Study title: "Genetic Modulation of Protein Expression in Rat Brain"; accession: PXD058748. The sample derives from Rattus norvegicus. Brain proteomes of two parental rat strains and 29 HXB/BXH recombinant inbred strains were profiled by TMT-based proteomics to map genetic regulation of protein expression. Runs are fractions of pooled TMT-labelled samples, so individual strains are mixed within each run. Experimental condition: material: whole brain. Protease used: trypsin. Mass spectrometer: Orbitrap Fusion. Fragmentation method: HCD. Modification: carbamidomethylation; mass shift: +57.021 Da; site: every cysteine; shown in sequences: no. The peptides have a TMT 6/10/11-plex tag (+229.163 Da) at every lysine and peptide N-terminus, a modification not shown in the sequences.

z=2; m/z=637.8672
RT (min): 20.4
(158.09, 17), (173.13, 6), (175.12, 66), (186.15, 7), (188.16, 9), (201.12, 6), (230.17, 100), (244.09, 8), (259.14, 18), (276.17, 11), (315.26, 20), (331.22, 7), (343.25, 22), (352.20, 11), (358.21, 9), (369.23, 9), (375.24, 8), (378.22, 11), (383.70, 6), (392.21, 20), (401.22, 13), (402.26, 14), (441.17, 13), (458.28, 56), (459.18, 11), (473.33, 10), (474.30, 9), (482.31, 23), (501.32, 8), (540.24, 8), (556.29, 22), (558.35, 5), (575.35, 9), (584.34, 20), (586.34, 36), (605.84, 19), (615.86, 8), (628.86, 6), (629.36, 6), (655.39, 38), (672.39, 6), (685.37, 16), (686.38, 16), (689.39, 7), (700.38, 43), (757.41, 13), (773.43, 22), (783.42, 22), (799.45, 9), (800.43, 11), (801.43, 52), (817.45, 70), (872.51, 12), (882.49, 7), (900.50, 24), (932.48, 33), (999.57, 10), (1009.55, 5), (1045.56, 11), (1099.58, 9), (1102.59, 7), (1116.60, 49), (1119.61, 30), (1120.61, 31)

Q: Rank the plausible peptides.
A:
1. IDQNTVVTR	high, 99%

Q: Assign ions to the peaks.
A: 158.09 y1-NH3 | 173.13 int(TV-CO) | 175.12 y1 | 201.12 int(TV) | 230.17 intact tag | 244.09 int(DQ) | 259.14 y2-NH3 | 276.17 y2 | 315.26 a1 | 343.25 b1 | 358.21 y3-NH3 | 375.24 y3 | 458.28 b2 | 459.18 int(DQNT) | 474.30 y4 | 558.35 a3 | 575.35 y5 | 586.34 b3 | 628.86 precursor-H2O^2+ | 629.36 precursor-NH3^2+ | 672.39 a4 | 689.39 y6 | 700.38 b4 | 773.43 a5 | 783.42 b5-H2O | 799.45 y7-H2O | 800.43 y7-NH3 | 801.43 b5 | 817.45 y7 | 872.51 a6 | 882.49 b6-H2O | 900.50 b6 | 932.48 y8 | 999.57 b7

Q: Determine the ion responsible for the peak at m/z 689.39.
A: The m/z 689.39 peak is y6, meaning the last 6 residues (NTVVTR), charge 1+.

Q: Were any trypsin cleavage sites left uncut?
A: None.

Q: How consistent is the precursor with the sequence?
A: +0.4 ppm, based on a calculated m/z of 637.8669.